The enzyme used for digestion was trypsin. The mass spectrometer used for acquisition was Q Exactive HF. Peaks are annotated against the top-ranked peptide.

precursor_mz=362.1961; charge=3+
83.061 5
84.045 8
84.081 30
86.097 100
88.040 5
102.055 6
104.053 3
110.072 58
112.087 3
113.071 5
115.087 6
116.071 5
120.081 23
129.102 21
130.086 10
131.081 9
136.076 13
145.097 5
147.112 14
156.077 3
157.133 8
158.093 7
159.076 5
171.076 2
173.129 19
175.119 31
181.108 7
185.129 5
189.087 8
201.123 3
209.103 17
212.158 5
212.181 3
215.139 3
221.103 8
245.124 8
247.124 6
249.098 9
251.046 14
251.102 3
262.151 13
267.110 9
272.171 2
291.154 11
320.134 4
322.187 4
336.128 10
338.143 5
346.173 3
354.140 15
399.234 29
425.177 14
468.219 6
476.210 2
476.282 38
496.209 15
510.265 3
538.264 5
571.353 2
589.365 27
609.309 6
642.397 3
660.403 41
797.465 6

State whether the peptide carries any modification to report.
No, none.

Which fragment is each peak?
175.119 [y1 +R] | 262.151 [y2 +S] | 476.282 [y4 +LT] | 589.365 [y5 +I] | 660.403 [y6 +A] | 797.465 [y7 +H] | 399.234 [y7²⁺] | 159.076 [b2 +AS] | 425.177 [b4 +EH] | 496.209 [b5 +A] | 158.093 [y1-NH3] | 245.124 [y2-NH3] | 346.173 [y3-NH3] | 571.353 [y5-H2O] | 642.397 [y6-H2O] | 131.081 [a2] | 468.219 [a5] | 157.133 [internal-AI-CO] | 171.076 [internal-TS-H2O] | 181.108 [internal-HA-CO] | 185.129 [internal-AI] | 189.087 [internal-TS] | 209.103 [internal-HA] | 215.139 [internal-LT] | 249.098 [internal-EH-H2O] | 267.110 [internal-EH] | 320.134 [internal-EHA-H2O] | 322.187 [internal-HAI] | 336.128 [internal-SEH-H2O] | 338.143 [internal-EHA] | 354.140 [internal-SEH] | 84.045 [E-H2O immonium] | 86.097 [L/I immonium] | 102.055 [E immonium] | 110.072 [H immonium] | 112.087 [R-NH3 immonium]

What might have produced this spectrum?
{"ASEHAILTSR": "99%"}